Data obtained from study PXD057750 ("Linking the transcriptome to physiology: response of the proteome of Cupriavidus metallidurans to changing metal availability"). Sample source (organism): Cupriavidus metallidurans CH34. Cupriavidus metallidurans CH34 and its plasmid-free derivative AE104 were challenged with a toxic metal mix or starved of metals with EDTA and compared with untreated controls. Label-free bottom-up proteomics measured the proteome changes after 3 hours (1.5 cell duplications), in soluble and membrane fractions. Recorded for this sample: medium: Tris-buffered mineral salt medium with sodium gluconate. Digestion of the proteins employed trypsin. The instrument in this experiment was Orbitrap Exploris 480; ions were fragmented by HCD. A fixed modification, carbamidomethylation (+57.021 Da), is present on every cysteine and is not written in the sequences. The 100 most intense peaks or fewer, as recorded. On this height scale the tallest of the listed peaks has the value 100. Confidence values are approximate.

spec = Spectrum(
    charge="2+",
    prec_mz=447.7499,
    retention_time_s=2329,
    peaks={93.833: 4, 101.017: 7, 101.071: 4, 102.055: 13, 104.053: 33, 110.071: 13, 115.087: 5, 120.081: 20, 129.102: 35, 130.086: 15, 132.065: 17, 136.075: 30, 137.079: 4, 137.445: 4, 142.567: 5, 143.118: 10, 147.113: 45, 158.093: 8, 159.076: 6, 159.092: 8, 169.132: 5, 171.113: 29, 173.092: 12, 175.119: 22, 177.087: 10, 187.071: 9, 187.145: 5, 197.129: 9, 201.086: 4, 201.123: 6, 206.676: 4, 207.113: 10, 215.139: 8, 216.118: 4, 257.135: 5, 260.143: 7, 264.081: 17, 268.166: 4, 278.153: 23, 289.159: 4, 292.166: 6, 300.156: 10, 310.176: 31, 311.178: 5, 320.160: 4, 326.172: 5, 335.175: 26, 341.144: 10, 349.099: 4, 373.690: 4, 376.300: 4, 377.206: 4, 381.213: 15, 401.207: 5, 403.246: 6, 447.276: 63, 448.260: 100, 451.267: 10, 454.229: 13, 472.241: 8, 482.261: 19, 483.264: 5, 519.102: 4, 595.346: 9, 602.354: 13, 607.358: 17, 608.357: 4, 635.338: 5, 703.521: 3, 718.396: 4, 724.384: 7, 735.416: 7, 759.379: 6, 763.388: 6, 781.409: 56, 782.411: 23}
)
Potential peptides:
1. IGEITAYK - 0.99
Modified residues: none | Theoretical neutral mass: 893.4858 Da | Explained intensity: 37% | Backbone bonds with an ion: 7 of 7 | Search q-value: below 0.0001 | Species: Cupriavidus metallidurans | Neutral mass: 893.485 Da | Order not shown by the fragments: none
Ion assignments:
* 102.06 = immonium E
* 129.10 = y1-H2O
* 130.09 = y1-NH3
* 136.08 = immonium Y
* 137.08 = immonium Y 13C
* 143.12 = a2
* 147.11 = y1
* 171.11 = b2
* 292.17 = y2-H2O
* 300.16 = b3
* 310.18 = y2
* 311.18 = y2 13C
* 381.21 = y3
* 482.26 = y4
* 483.26 = y4 13C
* 595.35 = y5
* 724.38 = y6
* 781.41 = y7
* 782.41 = y7 13C